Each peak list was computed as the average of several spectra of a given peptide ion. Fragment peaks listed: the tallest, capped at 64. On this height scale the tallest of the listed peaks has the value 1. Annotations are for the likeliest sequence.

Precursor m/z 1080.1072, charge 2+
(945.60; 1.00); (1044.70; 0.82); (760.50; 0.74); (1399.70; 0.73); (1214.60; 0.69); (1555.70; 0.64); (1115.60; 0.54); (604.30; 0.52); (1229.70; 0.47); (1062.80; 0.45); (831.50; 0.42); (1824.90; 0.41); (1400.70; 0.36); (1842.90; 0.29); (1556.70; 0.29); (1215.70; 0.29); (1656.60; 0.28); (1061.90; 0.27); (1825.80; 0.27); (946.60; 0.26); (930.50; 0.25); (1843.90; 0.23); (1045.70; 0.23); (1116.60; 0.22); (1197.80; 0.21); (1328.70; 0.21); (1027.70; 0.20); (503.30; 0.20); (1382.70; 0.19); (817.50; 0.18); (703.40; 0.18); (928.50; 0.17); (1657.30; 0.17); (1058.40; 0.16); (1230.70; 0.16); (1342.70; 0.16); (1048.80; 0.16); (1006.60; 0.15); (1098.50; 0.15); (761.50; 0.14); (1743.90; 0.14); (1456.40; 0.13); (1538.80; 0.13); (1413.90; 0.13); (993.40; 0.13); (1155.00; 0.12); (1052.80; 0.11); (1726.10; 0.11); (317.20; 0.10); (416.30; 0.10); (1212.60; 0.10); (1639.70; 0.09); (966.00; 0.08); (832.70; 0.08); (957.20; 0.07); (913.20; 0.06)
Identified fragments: y3 +GIK (317.20); y4 +V (416.30); y5 +S (503.30); y6 +T (604.30); y7 +V (703.40); y8 +G (760.50); y9 +A (831.50); y10 +N (945.60); y11 +V (1044.70); y12 +A (1115.60); y13 +N (1229.70); y14 +L (1342.70); y15 +A (1413.90); b7 (817.50); b8 +L (930.50); b11 +NAV (1214.60); b12 +N (1328.70); b13 +A (1399.70); b15 +GV (1555.70); b17 +TS (1743.90); b18 +V (1842.90); y10-NH3 (928.50); y13-NH3 (1212.60); b13-NH3 (1382.70); b15-NH3 (1538.80); b16-NH3 (1639.70); b18-H2O (1824.90); b9-NH3 or y11-NH3 (1027.70); b10-NH3 or y12-NH3 (1098.50); y8 iso1 (761.50); y10 iso1 (946.60); y11 iso1 (1045.70); y12 iso1 (1116.60); b11 iso1 (1215.70); y13 iso1 (1230.70); b13 iso1 (1400.70); b15 iso1 (1556.70); b18-H2O iso1 (1825.80); b18 iso1 (1843.90)
Top candidate: LVQIEYALNAVNAGVTSVGIK
Confidence: high
Calculated mass: 2158.1998 Da
Intensity explained: 82%
Bonds covered: 13 of 20
Taxon: Schizosaccharomyces pombe

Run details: Origin (species): Schizosaccharomyces pombe. Ion dissociation was performed by CID. The fragment scans are low resolution (about ±0.5 m/z).